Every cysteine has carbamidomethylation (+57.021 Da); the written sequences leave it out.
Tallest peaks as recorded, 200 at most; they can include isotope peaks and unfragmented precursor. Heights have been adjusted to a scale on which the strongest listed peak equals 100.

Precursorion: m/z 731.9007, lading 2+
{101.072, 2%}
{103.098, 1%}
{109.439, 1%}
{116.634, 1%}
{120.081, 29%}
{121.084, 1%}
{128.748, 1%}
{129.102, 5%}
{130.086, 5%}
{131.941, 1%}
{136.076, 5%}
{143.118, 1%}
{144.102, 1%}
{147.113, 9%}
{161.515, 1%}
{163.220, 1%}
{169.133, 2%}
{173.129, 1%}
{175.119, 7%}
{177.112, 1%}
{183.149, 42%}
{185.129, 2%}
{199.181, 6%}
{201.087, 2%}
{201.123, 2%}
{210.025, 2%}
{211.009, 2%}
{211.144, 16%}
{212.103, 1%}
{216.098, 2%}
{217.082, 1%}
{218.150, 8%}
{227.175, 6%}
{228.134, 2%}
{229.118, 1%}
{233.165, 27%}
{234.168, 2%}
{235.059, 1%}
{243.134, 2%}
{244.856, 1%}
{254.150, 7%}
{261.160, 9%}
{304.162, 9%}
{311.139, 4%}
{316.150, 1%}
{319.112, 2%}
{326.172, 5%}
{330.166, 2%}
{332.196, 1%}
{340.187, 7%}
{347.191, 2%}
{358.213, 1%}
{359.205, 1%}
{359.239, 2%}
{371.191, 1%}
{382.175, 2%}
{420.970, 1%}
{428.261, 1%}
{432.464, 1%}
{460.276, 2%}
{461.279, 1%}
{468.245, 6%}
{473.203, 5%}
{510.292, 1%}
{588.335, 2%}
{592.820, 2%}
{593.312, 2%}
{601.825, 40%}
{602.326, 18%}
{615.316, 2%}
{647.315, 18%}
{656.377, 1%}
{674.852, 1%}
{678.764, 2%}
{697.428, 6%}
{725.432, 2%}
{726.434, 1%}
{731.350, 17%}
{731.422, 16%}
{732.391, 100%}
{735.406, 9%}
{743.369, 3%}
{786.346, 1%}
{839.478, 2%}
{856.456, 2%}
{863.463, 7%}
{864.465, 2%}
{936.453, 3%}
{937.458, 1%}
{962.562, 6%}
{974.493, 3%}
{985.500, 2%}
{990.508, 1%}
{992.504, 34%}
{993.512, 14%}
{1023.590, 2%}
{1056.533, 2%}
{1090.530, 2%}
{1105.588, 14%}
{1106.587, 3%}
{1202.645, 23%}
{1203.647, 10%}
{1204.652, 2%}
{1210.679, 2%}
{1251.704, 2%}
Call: FLPIEQFQLEAK
Confidence: 99%
Modifications: none; Elemental formula: C70H107N15O19; Monoisotopic mass: 1461.7868 Da; Error: +0.1 ppm; Intensity explained: 56%; Backbone bonds with an ion: 10 of 11; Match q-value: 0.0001; Source protein: Sll1265 protein (sll1265, P73551); Residues: 1333-1344; Protein's organism: Synechocystis sp.; Measured neutral mass: 1461.787 Da; Order not fixed by the main ion series: F1-L2
Interpreted peaks: [(147.113, "y1"), (218.150, "y2"), (347.191, "y3"), (460.276, "y4"), (588.335, "y5"), (735.406, "y6"), (863.463, "y7"), (992.504, "y8"), (1105.588, "y9"), (1202.645, "y10"), (601.825, "y10 2+"), (261.160, "b2"), (358.213, "b3"), (129.102, "y1-H2O"), (130.086, "y1-NH3"), (201.123, "y2-NH3"), (330.166, "y3-NH3"), (974.493, "y8-H2O"), (592.820, "y10-H2O 2+"), (593.312, "y10-NH3 2+"), (233.165, "a2"), (183.149, "internal-LP-CO"), (201.087, "internal-EA"), (211.144, "internal-LP"), (243.134, "internal-IE"), (340.187, "internal-PIE"), (371.191, "internal-IEQ"), (468.245, "internal-PIEQ"), (615.316, "internal-PIEQF"), (743.369, "internal-PIEQFQ"), (101.072, "imm. Q"), (120.081, "imm. F"), (121.084, "imm. F 13C"), (234.168, "a2 13C"), (602.326, "y10 2+ 13C"), (864.465, "y7 13C"), (993.512, "y8 13C"), (1106.587, "y9 13C"), (1203.647, "y10 13C"), (1204.652, "y10 13C2")]

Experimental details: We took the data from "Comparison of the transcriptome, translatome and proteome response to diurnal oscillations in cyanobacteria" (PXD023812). Origin (species): Synechocystis sp. PCC 6803 substr. GT-I. Sample conditions: strain: PCC 6803 substrain GT-I; material: cells; medium: BG-11; setting: turbidostat photobioreactor, artificial day-night light regime, 7% CO2. The proteins had been digested by trypsin. How were the spectra acquired? On Q Exactive HF, using HCD.